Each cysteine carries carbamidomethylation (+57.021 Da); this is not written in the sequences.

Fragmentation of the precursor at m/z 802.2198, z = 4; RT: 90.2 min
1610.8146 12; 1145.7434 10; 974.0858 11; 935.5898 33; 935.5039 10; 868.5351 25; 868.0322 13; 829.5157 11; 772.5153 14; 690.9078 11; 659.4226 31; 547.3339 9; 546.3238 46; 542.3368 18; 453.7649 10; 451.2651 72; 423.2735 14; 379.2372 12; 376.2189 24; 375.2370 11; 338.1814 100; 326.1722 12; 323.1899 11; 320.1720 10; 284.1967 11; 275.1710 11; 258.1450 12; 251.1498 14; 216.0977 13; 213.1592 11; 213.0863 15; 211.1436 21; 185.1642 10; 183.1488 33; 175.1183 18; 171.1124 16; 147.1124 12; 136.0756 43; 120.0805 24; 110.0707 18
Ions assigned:
H immonium	110.0707
F immonium	120.0805
Y immonium	136.0756
y1	147.1124
int. LG	171.1124
int. LP-CO	183.1488
int. LP	211.1436
int. PD	213.0863
int. LH	251.1498
y2-NH3	258.1450
y2	275.1710
int. LLG	284.1967
b3-H2O	320.1720
b6++	323.1899
int. PDL	326.1722
b3	338.1814
y3	376.2189
a4	423.2735
b4	451.2651
y5	546.3238
Best candidate: SLHLPPLAPGFLHLLQPDLPIYLLGLTQK picked at isotope +1 (highly likely)
Modifications: none
Chemical formula: C155H246N36O37
Monoisotopic mass: 3203.8475 Da
Matched intensity: 64%
Protein match: Steroid 21-hydroxylase (CYP21A2, P08686)
Position in protein: 27-55
Organism: Homo sapiens
Neutral mass: 3204.850 Da (M+1 peak)
Residues whose order the peaks leave open: S1-H3, L7-L24, G25-L26

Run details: The sample derives from Homo sapiens. Sample details: clinical group: histologically normal; time: adult; material: adrenal gland; extract: SDS-PAGE gel protein fractionation; method: gel fractionation, LTQ Orbitrap Elite; fraction: 15. Proteins were subjected to digestion with trypsin. Peptide fragmentation: HCD.